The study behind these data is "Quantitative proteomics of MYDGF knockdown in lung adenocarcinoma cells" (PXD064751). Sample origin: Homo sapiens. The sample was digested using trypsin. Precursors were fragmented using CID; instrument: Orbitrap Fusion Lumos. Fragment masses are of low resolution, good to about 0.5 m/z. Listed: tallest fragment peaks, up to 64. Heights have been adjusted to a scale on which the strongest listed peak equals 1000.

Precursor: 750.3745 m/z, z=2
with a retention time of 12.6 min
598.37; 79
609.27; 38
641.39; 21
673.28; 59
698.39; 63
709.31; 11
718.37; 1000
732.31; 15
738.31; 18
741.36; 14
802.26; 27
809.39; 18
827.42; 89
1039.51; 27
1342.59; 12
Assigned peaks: 827.42 is y6, 598.37 is y9++, 698.39 is y5, 673.28 is b5, 802.26 is b6, 1039.51 is y8, 641.39 is y4, 809.39 is y6-H2O
Peptide matches:
- (ac)-M(ox)DRPDEGPPAK(tmt): 99%
Modifications: acetylation on the N-terminus, oxidation on M1 and a TMT 6/10/11-plex tag on K11
Calculated mass: 1498.7289 Da
Mass error: +3.7 ppm
Bond coverage: 5 of 10
Source protein: Testis-specific Y-encoded-like protein 2 (TSPYL2, Q9H2G4)
Residues: 1-11
Measured neutral mass: 1498.734 Da
Stretches of unproven order: M1-D2, P4-D5, P8-K11